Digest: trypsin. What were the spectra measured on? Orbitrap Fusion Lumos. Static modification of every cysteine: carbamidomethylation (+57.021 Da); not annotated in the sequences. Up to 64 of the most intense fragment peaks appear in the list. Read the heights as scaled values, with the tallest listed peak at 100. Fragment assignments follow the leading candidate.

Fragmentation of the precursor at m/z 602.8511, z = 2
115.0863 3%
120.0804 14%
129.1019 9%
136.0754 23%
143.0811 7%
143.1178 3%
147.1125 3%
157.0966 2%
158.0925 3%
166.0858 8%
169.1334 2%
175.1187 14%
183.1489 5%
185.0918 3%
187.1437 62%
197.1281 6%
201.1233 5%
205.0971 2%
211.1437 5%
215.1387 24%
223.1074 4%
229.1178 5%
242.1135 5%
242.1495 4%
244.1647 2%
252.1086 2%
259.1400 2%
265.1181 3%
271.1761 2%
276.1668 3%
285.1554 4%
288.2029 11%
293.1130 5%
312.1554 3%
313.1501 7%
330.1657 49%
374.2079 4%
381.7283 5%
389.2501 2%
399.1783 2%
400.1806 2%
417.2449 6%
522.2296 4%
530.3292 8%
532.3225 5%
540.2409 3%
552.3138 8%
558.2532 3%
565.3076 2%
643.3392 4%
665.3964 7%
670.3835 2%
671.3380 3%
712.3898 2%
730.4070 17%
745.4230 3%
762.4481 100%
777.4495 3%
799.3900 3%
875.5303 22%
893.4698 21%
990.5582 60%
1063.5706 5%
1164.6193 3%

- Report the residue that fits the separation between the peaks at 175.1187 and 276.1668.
  A gap of 101.0481 fits threonine (T), residue mass 101.0477.

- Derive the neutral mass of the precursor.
  1203.688 Da = 2 × (m/z − 1.00728).

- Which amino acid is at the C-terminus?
  Arginine (R)

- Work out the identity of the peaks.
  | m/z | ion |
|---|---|
| 175.12 | y1 +R |
| 276.17 | y2 +T |
| 389.25 | y3 +I |
| 552.31 | y4 +Y |
| 665.40 | y5 +I |
| 762.45 | y6 +P |
| 381.73 | y6 2+ |
| 875.53 | y7 +L |
| 990.56 | y8 +D |
| 215.14 | b2 +TL |
| 330.17 | b3 +D |
| 158.09 | y1-NH3 |
| 259.14 | y2-NH3 |
| 745.42 | y6-NH3 |
| 197.13 | b2-H2O |
| 312.16 | b3-H2O |
| 187.14 | a2 |
| 183.15 | int. LP-CO |
| 201.12 | int. LD-CO |
| 211.14 | int. LP |
| 229.12 | int. LD |
| 374.21 | int. PIY |
| 136.08 | imm(Y) |

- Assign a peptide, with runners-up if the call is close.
  TLDLPIYITR (probable) or TLDLPIYLTR (outside chance)
Mass alone cannot separate the I and L versions.
Apparently also in the isolation window: AAVPSGASTGIYEALELR (3+, m/z 602.32): b2 143.08, b3 242.15, y2 288.20, y3 417.24, y4 530.33, y6 730.41, b10 799.39, y7 893.47, y9 1063.57, y10 1164.62